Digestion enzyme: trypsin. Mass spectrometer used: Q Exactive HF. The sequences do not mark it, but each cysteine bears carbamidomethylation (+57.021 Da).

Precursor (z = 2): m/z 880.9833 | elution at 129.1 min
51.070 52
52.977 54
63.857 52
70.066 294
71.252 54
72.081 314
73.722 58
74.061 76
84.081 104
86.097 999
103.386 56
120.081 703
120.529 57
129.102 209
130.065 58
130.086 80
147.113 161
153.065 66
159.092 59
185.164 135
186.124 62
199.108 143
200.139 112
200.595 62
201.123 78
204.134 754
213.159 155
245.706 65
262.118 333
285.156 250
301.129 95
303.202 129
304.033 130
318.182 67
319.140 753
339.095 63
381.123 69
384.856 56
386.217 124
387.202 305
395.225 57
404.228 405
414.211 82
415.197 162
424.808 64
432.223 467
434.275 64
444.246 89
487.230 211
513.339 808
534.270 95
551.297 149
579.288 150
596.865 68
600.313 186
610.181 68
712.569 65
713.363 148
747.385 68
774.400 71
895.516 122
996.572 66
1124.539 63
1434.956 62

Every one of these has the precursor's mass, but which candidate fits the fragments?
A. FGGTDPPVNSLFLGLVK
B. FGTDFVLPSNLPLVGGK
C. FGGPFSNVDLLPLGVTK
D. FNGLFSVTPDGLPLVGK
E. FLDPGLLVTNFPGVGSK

FNGLFSVTPDGLPLVGK (D). Matched b and y ions stand at 2 for A, 2 for B, 2 for C, 10 for D and 1 for E.

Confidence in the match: 99%
Interpreted peaks:
  70.066 immonium P
  72.081 immonium V
  74.061 immonium T
  84.081 immonium K-NH3
  86.097 immonium L/I
  120.081 immonium F
  129.102 y1-H2O
  130.086 y1-NH3
  147.113 y1
  185.164 int(LV-CO)
  186.124 y2-H2O
  199.108 int(TP)
  201.123 int(VT)
  204.134 y2
  213.159 int(LV)
  262.118 b2
  285.156 int(NGL)
  301.129 b3-H2O
  303.202 y3
  318.182 int(GLF)
  319.140 b3
  404.228 a4
  414.211 b4-H2O
  415.197 b4-NH3
  432.223 b4
  513.339 y5
  551.297 a5
  579.288 b5
  747.385 b7-H2O
  895.516 y9
  996.572 y10